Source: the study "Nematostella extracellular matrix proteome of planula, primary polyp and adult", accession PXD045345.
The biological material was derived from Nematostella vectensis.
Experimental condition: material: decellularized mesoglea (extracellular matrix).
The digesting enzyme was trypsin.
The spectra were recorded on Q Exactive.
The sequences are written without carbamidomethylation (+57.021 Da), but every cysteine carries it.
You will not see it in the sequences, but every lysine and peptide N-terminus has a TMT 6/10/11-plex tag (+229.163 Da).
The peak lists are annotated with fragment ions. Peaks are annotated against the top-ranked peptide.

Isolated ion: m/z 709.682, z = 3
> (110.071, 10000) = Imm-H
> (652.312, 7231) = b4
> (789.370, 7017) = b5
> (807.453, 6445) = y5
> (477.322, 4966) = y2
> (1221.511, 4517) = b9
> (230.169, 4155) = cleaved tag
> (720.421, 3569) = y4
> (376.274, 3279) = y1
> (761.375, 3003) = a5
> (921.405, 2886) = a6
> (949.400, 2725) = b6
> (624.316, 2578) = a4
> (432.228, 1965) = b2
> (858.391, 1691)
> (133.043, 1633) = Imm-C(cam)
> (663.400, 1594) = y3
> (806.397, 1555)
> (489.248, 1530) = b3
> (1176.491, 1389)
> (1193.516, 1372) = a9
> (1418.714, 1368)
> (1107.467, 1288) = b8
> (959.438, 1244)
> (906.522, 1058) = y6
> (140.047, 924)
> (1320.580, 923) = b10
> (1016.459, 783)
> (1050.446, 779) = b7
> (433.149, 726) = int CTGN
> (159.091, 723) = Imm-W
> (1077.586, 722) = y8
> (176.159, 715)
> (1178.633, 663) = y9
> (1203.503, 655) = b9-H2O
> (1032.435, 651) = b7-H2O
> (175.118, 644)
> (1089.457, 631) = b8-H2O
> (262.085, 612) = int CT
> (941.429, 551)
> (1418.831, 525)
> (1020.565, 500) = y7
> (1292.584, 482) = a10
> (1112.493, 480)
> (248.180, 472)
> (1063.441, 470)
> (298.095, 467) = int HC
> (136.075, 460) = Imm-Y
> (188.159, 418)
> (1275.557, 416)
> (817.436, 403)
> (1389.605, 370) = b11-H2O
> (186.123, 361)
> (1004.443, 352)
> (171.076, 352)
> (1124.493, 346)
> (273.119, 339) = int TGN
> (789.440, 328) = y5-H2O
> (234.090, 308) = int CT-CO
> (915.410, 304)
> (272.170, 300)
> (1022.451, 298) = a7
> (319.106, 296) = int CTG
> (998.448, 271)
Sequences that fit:
1. SDGYHCTGNVSGWTK: 0.99
Mods: only the fixed ones
Elemental formula: C86[13C]8H141N23[15N]2O29S
Theoretical neutral mass: 2126.0257 Da
Share of listed intensity explained: 84%
Backbone bonds with an ion: 13 of 14
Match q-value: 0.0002
Source protein: Poly [ADP-ribose] polymerase (NEMVEDRAFT_v1g88355, A7RNW1)
Protein positions: 257-271
Precursor neutral mass: 2126.024 Da